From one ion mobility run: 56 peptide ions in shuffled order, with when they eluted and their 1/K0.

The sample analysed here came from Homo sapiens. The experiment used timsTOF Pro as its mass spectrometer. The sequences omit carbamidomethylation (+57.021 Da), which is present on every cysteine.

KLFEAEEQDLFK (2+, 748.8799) RT 57.7 min; 1/K0 = 1.049
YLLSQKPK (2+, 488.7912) RT 20.7 min; 1/K0 = 0.850
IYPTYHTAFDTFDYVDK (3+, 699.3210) RT 69.6 min; 1/K0 = 0.886
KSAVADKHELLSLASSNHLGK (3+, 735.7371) RT 38.6 min; 1/K0 = 1.005
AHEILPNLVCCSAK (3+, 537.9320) RT 49.3 min; 1/K0 = 0.806
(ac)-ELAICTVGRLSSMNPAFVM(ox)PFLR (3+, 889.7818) RT 94.7 min; 1/K0 = 1.032
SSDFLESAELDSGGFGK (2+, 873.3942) RT 69.0 min; 1/K0 = 1.073
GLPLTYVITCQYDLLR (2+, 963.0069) RT 97.1 min; 1/K0 = 1.145
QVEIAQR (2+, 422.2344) RT 18.3 min; 1/K0 = 0.770
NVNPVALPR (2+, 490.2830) RT 40.3 min; 1/K0 = 0.823
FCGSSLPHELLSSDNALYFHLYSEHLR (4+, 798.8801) RT 79.4 min; 1/K0 = 0.993
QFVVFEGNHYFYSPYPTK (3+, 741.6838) RT 71.6 min; 1/K0 = 0.930
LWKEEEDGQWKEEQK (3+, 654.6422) RT 32.0 min; 1/K0 = 0.885
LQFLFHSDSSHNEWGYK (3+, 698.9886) RT 58.4 min; 1/K0 = 0.892
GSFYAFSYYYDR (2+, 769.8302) RT 68.7 min; 1/K0 = 1.062
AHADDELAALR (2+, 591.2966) RT 34.8 min; 1/K0 = 0.913
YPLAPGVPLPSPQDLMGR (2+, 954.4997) RT 90.6 min; 1/K0 = 1.145
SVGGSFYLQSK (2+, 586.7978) RT 41.8 min; 1/K0 = 0.894
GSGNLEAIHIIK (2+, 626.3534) RT 44.5 min; 1/K0 = 0.963
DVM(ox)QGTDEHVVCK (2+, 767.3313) RT 23.0 min; 1/K0 = 1.027
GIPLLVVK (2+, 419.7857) RT 62.9 min; 1/K0 = 0.790
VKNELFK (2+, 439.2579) RT 20.7 min; 1/K0 = 0.797
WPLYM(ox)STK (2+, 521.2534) RT 44.4 min; 1/K0 = 0.844
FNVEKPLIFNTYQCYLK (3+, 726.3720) RT 76.8 min; 1/K0 = 0.917
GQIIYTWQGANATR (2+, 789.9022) RT 51.7 min; 1/K0 = 1.015
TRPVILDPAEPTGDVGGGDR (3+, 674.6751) RT 47.8 min; 1/K0 = 0.875
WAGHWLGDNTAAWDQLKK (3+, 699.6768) RT 60.5 min; 1/K0 = 0.967
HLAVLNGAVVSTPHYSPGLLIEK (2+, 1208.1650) RT 68.1 min; 1/K0 = 1.309
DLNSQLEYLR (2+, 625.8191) RT 60.6 min; 1/K0 = 0.926
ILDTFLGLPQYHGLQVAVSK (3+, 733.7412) RT 84.0 min; 1/K0 = 0.917
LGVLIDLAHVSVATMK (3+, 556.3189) RT 81.5 min; 1/K0 = 0.836
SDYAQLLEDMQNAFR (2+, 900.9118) RT 96.9 min; 1/K0 = 1.079
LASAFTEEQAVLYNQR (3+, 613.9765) RT 61.6 min; 1/K0 = 0.885
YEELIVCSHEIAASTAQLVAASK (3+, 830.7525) RT 78.8 min; 1/K0 = 1.083
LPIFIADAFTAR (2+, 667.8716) RT 87.6 min; 1/K0 = 0.970
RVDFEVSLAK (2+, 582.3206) RT 45.5 min; 1/K0 = 0.907
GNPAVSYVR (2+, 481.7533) RT 29.0 min; 1/K0 = 0.829
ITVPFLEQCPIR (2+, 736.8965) RT 77.6 min; 1/K0 = 1.008
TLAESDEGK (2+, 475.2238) RT 8.4 min; 1/K0 = 0.817
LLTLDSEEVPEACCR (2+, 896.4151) RT 58.1 min; 1/K0 = 1.086
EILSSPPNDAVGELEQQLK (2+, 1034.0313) RT 77.5 min; 1/K0 = 1.177
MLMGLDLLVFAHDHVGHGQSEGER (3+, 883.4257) RT 78.4 min; 1/K0 = 1.054
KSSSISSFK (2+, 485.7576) RT 9.9 min; 1/K0 = 0.807
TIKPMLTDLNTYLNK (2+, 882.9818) RT 66.7 min; 1/K0 = 1.132
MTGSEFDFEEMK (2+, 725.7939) RT 59.3 min; 1/K0 = 1.006
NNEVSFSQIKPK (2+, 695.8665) RT 35.5 min; 1/K0 = 1.021
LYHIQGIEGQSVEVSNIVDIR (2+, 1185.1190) RT 74.3 min; 1/K0 = 1.257
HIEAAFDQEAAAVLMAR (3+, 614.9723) RT 71.7 min; 1/K0 = 0.935
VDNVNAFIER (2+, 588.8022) RT 47.0 min; 1/K0 = 0.893
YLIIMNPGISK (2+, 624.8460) RT 64.8 min; 1/K0 = 0.952
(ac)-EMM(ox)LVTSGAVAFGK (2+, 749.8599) RT 47.4 min; 1/K0 = 1.005
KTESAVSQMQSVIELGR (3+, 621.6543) RT 60.9 min; 1/K0 = 0.837
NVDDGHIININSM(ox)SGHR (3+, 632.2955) RT 34.0 min; 1/K0 = 0.915
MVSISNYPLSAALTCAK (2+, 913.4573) RT 75.3 min; 1/K0 = 1.144
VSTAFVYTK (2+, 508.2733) RT 38.4 min; 1/K0 = 0.842
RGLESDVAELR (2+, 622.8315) RT 38.3 min; 1/K0 = 0.955